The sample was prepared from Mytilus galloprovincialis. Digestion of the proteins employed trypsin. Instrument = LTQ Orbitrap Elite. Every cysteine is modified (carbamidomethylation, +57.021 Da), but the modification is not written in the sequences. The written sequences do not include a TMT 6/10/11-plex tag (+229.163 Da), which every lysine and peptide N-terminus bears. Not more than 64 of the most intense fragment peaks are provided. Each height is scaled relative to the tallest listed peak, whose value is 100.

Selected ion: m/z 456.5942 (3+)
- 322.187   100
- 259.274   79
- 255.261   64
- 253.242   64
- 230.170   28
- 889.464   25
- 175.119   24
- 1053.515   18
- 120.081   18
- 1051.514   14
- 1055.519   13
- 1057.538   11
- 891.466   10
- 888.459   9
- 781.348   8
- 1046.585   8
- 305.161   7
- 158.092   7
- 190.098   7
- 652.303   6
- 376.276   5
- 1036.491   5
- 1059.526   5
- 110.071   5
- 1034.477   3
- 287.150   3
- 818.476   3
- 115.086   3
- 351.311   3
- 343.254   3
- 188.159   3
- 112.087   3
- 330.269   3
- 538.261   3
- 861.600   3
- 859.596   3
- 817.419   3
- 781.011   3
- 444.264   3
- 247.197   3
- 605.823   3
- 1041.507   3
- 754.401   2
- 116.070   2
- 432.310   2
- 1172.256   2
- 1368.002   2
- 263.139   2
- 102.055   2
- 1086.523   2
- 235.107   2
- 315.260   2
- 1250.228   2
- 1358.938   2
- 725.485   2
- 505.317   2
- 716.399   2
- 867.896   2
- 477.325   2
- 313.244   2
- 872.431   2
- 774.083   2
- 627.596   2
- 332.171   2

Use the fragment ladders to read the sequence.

A precursor at m/z 456.5942 with charge 3+ means a neutral mass of 1366.761 Da.

y-ion series, C-terminus onward, starting at 19.018 (water plus a proton):
y1 175.119: +156.101 = R
y2 322.187: +147.068 = F
y4 538.261: +216.074 = tentatively D + T, or E + S, order unknown
y5 652.303: +114.042 = N
y6 781.348: +129.045 = E
Difference between MH+ and the last y ion: 586.42 = K(+229.16) with the terminal +229.16

Partial sequence: KEN<216.074>FR.

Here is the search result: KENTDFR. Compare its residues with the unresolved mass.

Gap 216.074 -> TD (216.075)
Peptide mass: 1366.761 Da (calculated).

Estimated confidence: 98%
Matched peaks:
322.187 → y2+
230.170 → intact tag
175.119 → y1+
120.081 → F immonium
781.348 → y6+
1046.585 → b5+
305.161 → y2-NH3+
158.092 → y1-NH3+
652.303 → y5+
112.087 → R-NH3 immonium
538.261 → y4+
102.055 → E immonium